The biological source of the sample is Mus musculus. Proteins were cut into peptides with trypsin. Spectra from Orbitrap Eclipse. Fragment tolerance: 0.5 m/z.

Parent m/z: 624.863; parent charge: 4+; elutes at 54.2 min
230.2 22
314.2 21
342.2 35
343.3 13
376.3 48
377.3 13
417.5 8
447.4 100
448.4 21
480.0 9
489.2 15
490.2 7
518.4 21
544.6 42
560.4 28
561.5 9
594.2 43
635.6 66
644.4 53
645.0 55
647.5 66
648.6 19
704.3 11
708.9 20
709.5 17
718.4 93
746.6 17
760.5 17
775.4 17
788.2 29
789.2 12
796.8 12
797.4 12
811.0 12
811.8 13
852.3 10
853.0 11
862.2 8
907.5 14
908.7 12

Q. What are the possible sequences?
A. [+229.1629]-LK[+229.1629]EEEVTFWTQSLAK[+229.1629] [very high]

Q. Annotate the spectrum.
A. [(376.3, "y1+"), (377.3, "y1+ isotope"), (447.4, "y2+"), (448.4, "y2+ isotope"), (480.0, "b4++"), (544.6, "b5++"), (560.4, "y3+"), (561.5, "y3+ isotope"), (594.2, "b6++"), (635.6, "b7-H2O++"), (644.4, "b7++"), (647.5, "y4+"), (648.6, "y4+ isotope"), (718.4, "b8++"), (775.4, "y5+"), (811.0, "b9++")]

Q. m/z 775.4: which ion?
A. The m/z 775.4 peak is y5+, meaning the last 5 residues (QSLAK), charge 1+.

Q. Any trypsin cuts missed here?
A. Yes, 1; the enzyme did not cut after K2.

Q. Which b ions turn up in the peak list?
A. b4, b5, b6, b7, b8 and b9.

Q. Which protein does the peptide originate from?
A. Carboxylesterase 1F (Ces1f, Q91WU0), residues 537 to 551.